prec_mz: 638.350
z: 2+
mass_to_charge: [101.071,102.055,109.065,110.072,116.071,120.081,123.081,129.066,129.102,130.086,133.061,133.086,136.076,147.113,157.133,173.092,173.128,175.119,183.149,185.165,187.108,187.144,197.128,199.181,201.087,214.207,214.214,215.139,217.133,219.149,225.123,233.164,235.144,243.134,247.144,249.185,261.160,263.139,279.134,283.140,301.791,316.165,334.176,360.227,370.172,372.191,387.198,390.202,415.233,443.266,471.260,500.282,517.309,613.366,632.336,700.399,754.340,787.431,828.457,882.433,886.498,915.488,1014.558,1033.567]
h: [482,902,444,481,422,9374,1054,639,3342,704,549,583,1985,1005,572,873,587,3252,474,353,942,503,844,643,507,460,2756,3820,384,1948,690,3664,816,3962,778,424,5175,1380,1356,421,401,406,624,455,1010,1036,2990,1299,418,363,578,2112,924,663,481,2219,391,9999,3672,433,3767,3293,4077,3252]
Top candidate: ELFVSSLLPDR
Match probability: 99%
Close rivals: none found
Elemental formula: C58H94N14O18 | Theoretical neutral mass: 1274.6871 Da | Intensity explained: 62% | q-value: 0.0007
Fragment annotation:
  102.06 a1
  120.08 F immonium
  175.12 y1
  187.11 internal VS
  215.14 a2
  219.15 internal FV-CO
  225.12 b2-H2O
  233.16 internal LF-CO
  243.13 b2
  247.14 internal FV
  261.16 internal LF
  316.17 internal FVS-H2O
  334.18 internal FVS
  360.23 internal LFV
  370.17 y3-NH3
  372.19 b3-H2O
  387.20 y3
  390.20 b3
  471.26 b4-H2O
  500.28 y4
  613.37 y5
  700.40 y6
  787.43 y7
  886.50 y8
  1033.57 y9

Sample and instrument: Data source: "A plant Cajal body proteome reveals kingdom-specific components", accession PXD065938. Biological source: Nicotiana benthamiana. Conditions of this sample: material: leaf; extract: streptavidin-enriched biotinylated proteins; treatment: biotin labelling; method: Q Exactive HF, top7; pooled peak list. Peptides were generated by digestion with trypsin. Processing: isotope clusters collapsed and converted to charge 1; other peaks left as measured.